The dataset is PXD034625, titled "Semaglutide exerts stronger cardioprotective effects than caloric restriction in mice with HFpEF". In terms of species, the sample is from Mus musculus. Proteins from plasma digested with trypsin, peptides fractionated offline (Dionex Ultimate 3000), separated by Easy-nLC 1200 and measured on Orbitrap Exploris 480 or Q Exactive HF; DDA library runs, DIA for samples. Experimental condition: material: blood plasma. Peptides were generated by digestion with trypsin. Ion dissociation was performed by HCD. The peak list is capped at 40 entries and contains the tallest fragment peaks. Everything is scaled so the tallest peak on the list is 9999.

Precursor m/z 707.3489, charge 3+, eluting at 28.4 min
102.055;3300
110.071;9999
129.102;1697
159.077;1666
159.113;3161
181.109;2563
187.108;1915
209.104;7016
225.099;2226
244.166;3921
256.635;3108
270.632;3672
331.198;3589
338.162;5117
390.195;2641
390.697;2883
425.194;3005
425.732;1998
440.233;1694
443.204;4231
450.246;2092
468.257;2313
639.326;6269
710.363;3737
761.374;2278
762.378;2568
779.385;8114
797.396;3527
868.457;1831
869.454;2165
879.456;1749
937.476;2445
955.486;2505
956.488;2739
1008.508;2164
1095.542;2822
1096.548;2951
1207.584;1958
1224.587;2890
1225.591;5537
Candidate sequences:
- HAFSPVASVESAS[Dehydrated]GETLHSPK: 60%
- HAFSPVASVES[Dehydrated]ASGETLHSPK: 15%
The doubt is over which residue is modified.
Fragment annotation (best match):
110.07 Imm-H
779.39 b8-H2O
209.10 b2
639.33 b6
338.16 b3-H2O
443.20 b4
244.17 y2
710.36 b7
270.63 b5++
331.20 y3
797.40 b8
102.06 Imm-E
159.11 internal SV-CO
425.19 b4-H2O
1096.55 y11 iso1
1224.59 y12
1095.54 y11
390.20 b8-H2O++
181.11 a2
937.48 y9
468.26 y4
225.10 internal HS
1008.51 y10
450.25 y4-H2O
187.11 internal SV
868.46 y8
129.10 y1-H2O
159.08 internal AS